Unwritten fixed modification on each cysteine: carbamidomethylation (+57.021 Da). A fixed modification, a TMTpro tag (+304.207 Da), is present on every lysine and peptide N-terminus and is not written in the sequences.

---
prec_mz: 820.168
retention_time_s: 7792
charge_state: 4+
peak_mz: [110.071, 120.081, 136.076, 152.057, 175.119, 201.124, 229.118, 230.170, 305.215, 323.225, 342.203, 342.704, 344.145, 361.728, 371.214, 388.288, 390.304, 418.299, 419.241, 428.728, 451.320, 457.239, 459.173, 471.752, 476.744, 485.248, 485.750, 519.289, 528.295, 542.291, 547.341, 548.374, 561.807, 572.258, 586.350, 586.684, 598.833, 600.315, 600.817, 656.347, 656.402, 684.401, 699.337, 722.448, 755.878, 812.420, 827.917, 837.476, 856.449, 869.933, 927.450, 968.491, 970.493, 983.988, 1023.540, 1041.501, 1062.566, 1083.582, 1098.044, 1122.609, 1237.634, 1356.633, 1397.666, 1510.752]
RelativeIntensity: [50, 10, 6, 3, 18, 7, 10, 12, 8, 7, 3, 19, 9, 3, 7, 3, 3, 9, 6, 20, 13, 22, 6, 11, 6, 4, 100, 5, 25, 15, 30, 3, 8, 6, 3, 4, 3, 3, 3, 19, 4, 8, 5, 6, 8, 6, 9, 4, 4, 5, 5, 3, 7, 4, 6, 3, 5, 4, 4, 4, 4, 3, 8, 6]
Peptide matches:
* LEHGDGGILDLDDILCDVADDKDR (0.99)
PTMs: only the fixed ones
Molecular formula: C126[13C]14H227N33[15N]4O50S
Theoretical neutral mass: 3276.6429 Da
Explained intensity: 79%
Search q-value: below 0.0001
Protein: Partitioning defective 3 homolog (PARD3, Q8TEW0)
Protein positions: 51-74
Precursor neutral mass: 3276.643 Da
Residues the ladder does not order: A19-D20, K22-D23
Annotated peaks:
  175.119 y1
  722.448 y3
  361.728 y3++
  837.476 y4
  419.241 y4++
  1023.540 y6
  1122.609 y7
  561.807 y7++
  1237.634 y8
  1397.666 y9
  699.337 y9++
  1510.752 y10
  755.878 y10++
  812.420 y11++
  869.933 y12++
  927.450 y13++
  983.988 y14++
  1041.501 y15++
  1098.044 y16++
  418.299 b1
  547.341 b2
  684.401 b3
  342.704 b3++
  371.214 b4++
  856.449 b5
  428.728 b5++
  457.239 b6++
  970.493 b7
  485.750 b7++
  1083.582 b8
  542.291 b8++
  598.833 b9++
  656.347 b10++
  827.917 b13++
  476.744 b7-H2O++
  390.304 a1
  656.402 a3
  201.124 internal-LD-CO
  229.118 internal-LD
  342.203 internal-ILD
  344.145 internal-DLD
  459.173 internal-DLDD
  110.071 imm. H
  305.215 whole tag

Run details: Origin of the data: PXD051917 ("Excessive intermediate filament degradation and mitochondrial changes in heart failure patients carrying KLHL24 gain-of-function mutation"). Species: Homo sapiens. Proteins were digested with trypsin. MS2 spectra: HCD, acquired on Orbitrap Exploris 480.